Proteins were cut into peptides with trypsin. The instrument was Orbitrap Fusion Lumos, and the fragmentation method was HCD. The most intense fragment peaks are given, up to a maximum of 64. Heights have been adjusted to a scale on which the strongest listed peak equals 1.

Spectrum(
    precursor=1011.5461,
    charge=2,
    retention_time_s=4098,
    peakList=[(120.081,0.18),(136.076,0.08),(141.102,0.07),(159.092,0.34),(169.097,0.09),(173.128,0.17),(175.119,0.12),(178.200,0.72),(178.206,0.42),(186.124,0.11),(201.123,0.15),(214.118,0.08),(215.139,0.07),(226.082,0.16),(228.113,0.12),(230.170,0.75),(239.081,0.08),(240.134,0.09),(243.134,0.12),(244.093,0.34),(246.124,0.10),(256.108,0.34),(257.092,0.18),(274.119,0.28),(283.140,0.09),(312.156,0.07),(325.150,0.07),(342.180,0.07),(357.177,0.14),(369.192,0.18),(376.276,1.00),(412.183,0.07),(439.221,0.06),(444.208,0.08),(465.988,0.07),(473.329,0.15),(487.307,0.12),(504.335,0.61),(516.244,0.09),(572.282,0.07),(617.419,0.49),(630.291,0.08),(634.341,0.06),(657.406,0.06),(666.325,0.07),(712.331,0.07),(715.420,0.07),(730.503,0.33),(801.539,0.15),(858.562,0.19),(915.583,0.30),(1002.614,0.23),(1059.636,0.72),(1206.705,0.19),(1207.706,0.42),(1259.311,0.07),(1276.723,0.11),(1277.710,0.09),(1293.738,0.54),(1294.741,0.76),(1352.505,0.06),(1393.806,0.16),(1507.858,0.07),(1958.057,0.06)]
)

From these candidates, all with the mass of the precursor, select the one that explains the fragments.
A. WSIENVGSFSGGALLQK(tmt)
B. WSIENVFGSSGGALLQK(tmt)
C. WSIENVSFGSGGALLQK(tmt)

Result: C, WSIENVSFGSGGALLQK(tmt).

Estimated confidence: 99%
Peak labels: {"y1": 376.276, "y11 M+1": 1294.741, "cleaved tag": 230.170, "y9": 1059.636, "y2": 504.335, "y11": 1293.738, "y3": 617.419, "immonium W": 159.092, "int. EN": 244.093, "b2-H2O": 256.108, "y4": 730.503, "y7": 915.583, "b2": 274.119, "y8": 1002.614, "y10": 1206.705, "y6": 858.562, "b3-H2O": 369.192, "immonium F": 120.081, "int. SI-CO": 173.128, "int. EN-H2O": 226.082, "y5": 801.539, "int. SI": 201.123, "int. IEN": 357.177, "y2-NH3": 487.307, "int. IE": 243.134, "int. NV-CO": 186.124, "a2": 246.124, "b4": 516.244, "b5": 630.291, "int. NV": 214.118, "int. SIEN": 444.208, "int. IE-CO": 215.139, "b6-NH3": 712.331}